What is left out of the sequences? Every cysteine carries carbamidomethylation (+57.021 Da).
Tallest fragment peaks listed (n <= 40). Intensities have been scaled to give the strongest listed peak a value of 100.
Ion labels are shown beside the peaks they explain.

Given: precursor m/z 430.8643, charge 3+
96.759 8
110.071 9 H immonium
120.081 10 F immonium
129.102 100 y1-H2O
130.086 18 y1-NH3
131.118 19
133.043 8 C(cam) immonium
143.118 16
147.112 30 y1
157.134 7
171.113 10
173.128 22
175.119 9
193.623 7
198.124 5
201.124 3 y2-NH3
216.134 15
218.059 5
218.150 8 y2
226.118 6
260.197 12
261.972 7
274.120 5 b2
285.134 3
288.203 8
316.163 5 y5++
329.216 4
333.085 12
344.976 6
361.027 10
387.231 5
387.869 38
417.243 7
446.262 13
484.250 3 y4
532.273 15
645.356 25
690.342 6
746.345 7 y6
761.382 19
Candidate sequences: {"LCGDVDFHEAK": "99%"}
PTMs: only the fixed ones
Formula: C55H83N15O19S
Calculated monoisotopic mass: 1289.5710 Da
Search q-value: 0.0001
Measured neutral mass: 1289.571 Da

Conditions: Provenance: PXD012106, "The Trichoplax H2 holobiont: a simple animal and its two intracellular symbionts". Organism: Trichoplax sp. H2. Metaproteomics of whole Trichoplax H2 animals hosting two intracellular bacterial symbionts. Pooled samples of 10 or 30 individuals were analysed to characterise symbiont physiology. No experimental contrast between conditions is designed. Recorded for this sample: material: whole animals. The protease here was trypsin. The mass spectrometer used was Q Exactive, with HCD as the fragmentation method.